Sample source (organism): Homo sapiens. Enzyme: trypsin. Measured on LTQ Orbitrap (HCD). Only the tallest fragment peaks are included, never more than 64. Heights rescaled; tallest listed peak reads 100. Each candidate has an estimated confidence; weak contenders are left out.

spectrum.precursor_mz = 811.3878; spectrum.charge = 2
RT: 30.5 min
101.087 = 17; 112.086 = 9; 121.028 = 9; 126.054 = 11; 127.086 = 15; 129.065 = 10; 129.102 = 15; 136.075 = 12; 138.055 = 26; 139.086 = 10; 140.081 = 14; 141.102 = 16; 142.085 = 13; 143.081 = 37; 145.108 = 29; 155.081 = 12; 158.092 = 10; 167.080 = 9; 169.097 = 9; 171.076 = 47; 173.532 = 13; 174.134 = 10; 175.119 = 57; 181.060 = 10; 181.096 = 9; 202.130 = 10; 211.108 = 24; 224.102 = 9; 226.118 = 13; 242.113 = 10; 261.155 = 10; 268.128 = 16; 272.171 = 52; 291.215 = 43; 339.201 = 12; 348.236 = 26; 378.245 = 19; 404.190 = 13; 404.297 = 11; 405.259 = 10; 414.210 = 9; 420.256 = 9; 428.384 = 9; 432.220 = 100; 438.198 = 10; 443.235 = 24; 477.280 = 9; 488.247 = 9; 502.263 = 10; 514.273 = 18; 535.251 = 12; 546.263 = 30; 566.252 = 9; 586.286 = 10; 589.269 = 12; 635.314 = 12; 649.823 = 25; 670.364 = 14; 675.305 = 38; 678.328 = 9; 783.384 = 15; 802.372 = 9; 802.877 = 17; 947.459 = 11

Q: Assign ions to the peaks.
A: y1 +R at 175.119, y2 +P at 272.171, y4 +SE at 488.247, y5 +F at 635.314, y8 +PSQ at 947.459, b3 +(itraq4)-ATD at 432.220, b4 +N at 546.263, b5 +E at 675.305, y1-NH3 at 158.092, b3-H2O at 414.210, prec-H2O²⁺ at 802.372, R-NH3 immonium at 112.086, whole tag at 145.108, prec-H2O²⁺ isotope at 802.877

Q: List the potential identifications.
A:
1. (itraq4)-ATDNEPSQFSEPR - probable, 90%

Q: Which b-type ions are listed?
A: b3, b4 and b5.

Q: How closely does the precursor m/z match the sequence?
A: m/z (calc) = 811.3824; error = +6.7 ppm.

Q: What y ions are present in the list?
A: y1, y2, y4, y5 and y8.

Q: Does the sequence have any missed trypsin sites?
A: Missed sites: 0.